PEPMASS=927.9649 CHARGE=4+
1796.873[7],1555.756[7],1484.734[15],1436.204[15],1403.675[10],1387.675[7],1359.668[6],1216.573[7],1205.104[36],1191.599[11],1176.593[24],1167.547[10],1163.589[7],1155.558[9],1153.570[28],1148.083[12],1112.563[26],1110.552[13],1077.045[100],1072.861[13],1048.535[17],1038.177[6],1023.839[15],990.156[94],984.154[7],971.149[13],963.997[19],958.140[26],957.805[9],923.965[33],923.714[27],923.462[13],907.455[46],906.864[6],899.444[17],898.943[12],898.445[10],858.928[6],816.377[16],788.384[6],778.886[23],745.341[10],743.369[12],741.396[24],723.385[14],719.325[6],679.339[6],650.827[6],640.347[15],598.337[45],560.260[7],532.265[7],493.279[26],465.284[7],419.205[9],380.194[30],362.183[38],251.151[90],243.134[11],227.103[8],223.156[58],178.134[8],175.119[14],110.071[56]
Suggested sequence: HLEIFTPPGGGGHGGAAPELPPAQPRPD[Carbamidomethyl]AGGDFYLR, moderate
Assigned peaks:
Imm-H 110.071
y1 175.119
a2 223.156
int(PE) 227.103
int(LE) 243.134
b2 251.151
b3-H2O 362.183
b3 380.194
a4 465.284
b4 493.279
y4 598.337
b5 640.347
b13 2+ 650.827
b14 2+ 679.339
b6-H2O 723.385
b6 741.396
b16 2+ 743.369
b17 2+ 778.886
y15 2+ 858.928
y8 898.445
y16-NH3 2+ 898.943
y16-NH3 2+ 13C 899.444
y16 2+ 907.455
precursor-H2O 4+ 923.462
precursor-NH3 4+ 923.714
precursor-NH3 4+ 13C 923.965
y29 3+ 957.805
y29 3+ 13C 958.140
y17 2+ 963.997
y30 3+ 990.156
y31 3+ 1023.839
y32 3+ 1072.861
y19 2+ 1077.045
y33 3+ 1110.552
y20 2+ 1112.563
y21 2+ 1148.083
y34 3+ 1153.570
b12 1163.589
y10 1167.547
y22 2+ 1176.593
y23 2+ 1205.104
y28 2+ 1387.675
y12-NH3 1403.675
y29 2+ 1436.204
y30 2+ 1484.734
y16-NH3 1796.873

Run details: organism=Homo sapiens. Conditions of this sample: material: immunoprecipitated FOXK2 protein; extract: FOXK2 immunoprecipitation, S-Trap digest. Peptides were produced with trypsin as the protease. Mass spectrometer: Orbitrap Fusion Lumos. Fragmentation method: HCD.